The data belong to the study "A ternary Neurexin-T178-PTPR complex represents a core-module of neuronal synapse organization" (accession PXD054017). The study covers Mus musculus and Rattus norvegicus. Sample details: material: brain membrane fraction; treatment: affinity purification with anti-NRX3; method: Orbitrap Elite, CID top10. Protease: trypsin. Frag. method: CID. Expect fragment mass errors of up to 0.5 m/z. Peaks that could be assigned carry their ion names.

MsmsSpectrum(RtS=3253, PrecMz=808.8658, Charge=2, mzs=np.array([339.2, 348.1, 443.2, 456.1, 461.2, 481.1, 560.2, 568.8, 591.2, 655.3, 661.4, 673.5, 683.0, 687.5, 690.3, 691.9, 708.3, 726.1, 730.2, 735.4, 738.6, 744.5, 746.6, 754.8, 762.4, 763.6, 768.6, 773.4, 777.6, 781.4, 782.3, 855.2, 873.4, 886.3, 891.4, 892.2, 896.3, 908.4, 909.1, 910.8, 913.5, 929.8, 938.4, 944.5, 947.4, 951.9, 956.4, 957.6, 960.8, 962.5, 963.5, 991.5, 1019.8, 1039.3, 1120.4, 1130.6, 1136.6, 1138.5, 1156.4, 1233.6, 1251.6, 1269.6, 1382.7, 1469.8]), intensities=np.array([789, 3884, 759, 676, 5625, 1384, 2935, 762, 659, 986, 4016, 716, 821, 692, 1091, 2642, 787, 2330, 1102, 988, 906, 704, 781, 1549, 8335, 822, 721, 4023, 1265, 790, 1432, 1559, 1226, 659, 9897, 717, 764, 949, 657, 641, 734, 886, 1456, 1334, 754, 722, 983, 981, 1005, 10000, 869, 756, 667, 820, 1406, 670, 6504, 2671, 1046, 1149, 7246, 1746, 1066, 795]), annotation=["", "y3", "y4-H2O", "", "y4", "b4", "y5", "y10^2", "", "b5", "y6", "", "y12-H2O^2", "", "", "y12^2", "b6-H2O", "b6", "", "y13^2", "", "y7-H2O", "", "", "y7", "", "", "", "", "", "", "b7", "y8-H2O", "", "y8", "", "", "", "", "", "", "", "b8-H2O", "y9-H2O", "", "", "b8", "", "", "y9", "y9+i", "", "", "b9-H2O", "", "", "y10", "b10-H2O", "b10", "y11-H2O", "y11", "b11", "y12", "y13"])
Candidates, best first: {"FSMDC(+71.04)AETTVLSNK": "90%"}
Calculated monoisotopic mass: 1615.7222 Da
Share of listed intensity explained: 74%
Bond coverage: 11 of 13
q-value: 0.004
Precursor neutral mass: 1615.717 Da